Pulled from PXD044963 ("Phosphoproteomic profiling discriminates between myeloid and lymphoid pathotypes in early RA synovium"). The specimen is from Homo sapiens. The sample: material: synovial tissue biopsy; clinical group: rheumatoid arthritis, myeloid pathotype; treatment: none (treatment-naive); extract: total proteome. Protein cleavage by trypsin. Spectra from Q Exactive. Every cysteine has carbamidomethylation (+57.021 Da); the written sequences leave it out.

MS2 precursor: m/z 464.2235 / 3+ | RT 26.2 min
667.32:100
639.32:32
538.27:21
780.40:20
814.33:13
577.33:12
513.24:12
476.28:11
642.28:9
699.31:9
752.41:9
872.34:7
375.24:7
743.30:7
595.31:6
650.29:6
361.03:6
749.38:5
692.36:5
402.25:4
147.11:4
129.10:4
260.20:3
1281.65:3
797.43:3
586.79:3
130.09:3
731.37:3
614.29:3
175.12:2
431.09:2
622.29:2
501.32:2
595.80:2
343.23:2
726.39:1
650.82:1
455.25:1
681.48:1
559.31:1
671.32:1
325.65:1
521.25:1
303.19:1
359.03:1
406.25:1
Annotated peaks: y1 175.12, y3 375.24, y4 476.28, b5 513.24, y5 577.33, a6 614.29, b6 642.28, y6 692.36, b7 699.31, y7-H2O 731.37, y7 749.38, b8 814.33
Peptide matches:
1. PRDSGEGDTTSLR (prob. 99%)
PTMs: none
Molecular formula: C54H91N19O24
Theoretical neutral mass: 1389.6484 Da
Cleavages seen: 7 of 12
Protein match: Ankyrin-1 (ANK1, P16157)
Observed mass: 1389.649 Da
Termini: one end was not made by the enzyme
Residues whose order the peaks leave open: P1-G5, S11-L12